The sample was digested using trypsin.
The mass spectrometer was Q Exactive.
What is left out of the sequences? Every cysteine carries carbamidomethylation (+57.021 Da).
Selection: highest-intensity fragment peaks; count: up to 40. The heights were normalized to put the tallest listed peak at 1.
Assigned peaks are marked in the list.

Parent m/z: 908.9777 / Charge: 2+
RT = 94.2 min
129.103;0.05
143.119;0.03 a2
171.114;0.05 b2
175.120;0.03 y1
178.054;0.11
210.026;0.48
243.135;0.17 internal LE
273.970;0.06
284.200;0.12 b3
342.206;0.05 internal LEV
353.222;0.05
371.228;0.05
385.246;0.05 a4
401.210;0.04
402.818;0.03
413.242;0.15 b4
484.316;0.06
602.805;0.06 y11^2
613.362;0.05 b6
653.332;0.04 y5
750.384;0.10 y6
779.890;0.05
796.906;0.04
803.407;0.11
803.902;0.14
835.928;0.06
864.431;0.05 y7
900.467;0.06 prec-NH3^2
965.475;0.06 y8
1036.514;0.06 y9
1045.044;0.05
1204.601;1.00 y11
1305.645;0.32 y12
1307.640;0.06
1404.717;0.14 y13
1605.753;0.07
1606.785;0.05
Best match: GILEVTPAATNPTFTER
How sure: 99%
Also possible: none found
PTMs: none
Backbone bonds with an ion: 11 of 16
Neutral mass: 1815.941 Da
Residues the ladder does not order: G1-I2, P7-A8, T13-E16